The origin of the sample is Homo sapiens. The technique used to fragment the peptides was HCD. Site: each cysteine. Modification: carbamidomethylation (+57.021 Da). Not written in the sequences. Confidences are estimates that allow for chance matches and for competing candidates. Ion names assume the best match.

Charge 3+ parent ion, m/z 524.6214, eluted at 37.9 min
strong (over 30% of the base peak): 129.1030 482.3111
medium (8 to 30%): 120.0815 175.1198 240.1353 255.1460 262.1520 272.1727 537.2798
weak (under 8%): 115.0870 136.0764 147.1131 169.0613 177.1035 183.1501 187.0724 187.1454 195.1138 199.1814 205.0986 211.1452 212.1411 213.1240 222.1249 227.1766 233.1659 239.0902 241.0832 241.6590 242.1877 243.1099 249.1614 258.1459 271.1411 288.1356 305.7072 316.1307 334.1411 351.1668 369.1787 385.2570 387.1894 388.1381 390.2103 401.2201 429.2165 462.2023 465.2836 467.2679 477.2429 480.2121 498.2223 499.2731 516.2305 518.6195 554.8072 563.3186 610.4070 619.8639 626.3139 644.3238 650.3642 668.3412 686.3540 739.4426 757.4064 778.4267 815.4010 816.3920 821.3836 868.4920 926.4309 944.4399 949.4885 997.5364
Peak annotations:
mz,ion
175.1198,y1 +R
272.1727,y2 +P
385.2570,y3 +L
482.3111,y4 +P
241.6590,y4^2
610.4070,y5 +K
305.7072,y5^2
739.4426,y6 +E
868.4920,y7 +E
997.5364,y8 +E
499.2731,y8^2
563.3186,y9^2 +K
619.8639,y10^2 +I
187.0724,b2 +EG
334.1411,b3 +F
255.1460,y2-17
465.2836,y4-17
554.8072,y9-17^2
169.0613,b2-18
316.1307,b3-18
429.2165,b4-18
686.3540,b6-18
815.4010,b7-18
944.4399,b8-18
518.6195,p-18^3
177.1035,int GF-28
183.1501,int PL-28
205.0986,int GF
211.1452,int PL
240.1353,int KE-18
242.1877,int IK
258.1459,int KE
369.1787,int KEE-18
387.1894,int KEE
388.1381,int EEE
516.2305,int KEEE
120.0815,Imm-F
ID: EGFIKEEEKPLPR
ID confidence: secure
Mods: none; Elemental formula: C71H114N18O22; Calculated monoisotopic mass: 1570.8355 Da; Mass error: +4.4 ppm; Protein: Potassium voltage-gated channel subfamily A member 5 (KCNA5, P22460); Species: Homo sapiens